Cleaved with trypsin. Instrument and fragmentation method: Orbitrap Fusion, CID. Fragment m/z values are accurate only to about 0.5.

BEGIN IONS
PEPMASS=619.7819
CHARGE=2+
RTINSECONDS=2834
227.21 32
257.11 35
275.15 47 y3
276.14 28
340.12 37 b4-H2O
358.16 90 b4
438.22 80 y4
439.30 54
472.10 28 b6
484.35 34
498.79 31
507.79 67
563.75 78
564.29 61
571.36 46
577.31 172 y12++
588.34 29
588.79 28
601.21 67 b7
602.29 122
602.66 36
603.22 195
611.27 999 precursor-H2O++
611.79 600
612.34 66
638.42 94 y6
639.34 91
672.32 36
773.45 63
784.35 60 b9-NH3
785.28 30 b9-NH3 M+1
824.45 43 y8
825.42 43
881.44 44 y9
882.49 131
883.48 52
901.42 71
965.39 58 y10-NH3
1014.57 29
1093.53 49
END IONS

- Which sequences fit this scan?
  [+27.9949]-GNGTGGESIYGAK [fairly high]

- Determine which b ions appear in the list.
  b4, b6 and b7.